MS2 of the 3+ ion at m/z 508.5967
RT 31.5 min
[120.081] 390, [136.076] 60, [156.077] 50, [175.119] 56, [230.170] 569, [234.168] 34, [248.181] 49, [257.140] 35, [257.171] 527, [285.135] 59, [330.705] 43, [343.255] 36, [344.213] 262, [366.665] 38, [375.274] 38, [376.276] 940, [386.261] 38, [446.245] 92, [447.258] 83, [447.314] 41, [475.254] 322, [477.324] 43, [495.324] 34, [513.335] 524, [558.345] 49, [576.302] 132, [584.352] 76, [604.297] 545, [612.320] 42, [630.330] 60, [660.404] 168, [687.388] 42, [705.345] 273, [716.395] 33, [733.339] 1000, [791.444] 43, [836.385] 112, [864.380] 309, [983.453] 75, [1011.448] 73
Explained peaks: 376.276 y1 +K(tmt) | 513.335 y2 +H | 257.171 y2(2+) | 660.404 y3 +F | 330.705 y3(2+) | 791.444 y4 +M | 344.213 b1 +(tmt)-N | 475.254 b2 +M | 604.297 b3 +E | 733.339 b4 +E | 864.380 b5 +M | 1011.448 b6 +F | 495.324 y2-18 | 447.258 a2 | 576.302 a3 | 705.345 a4 | 836.385 a5 | 983.453 a6 | 257.140 int. FH-28 | 285.135 int. FH | 120.081 F immonium | 230.170 intact tag
Leading candidate: (tmt)-NMEEMFHK(tmt), 99%
PTMs: a TMT 6/10/11-plex tag on the N-terminus and a TMT 6/10/11-plex tag on K8 | Chemical formula: C61[13C]8H108N14[15N]2O18S2 | Theoretical neutral mass: 1522.7678 Da | Precursor mass error: +0.3 ppm | Matched intensity: 88% | Backbone bonds with an ion: 7 of 7 | From protein: Voltage-dependent calcium channel subunit alpha-2/delta-3 (Cacna2d3, Q8CFG5) | Position in protein: 94-101

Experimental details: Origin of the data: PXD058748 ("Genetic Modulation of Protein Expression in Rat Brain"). The sample analysed here came from Rattus norvegicus. Recorded for this sample: material: whole brain. The proteins had been digested by trypsin. Data were collected with HCD fragmentation on Orbitrap Fusion.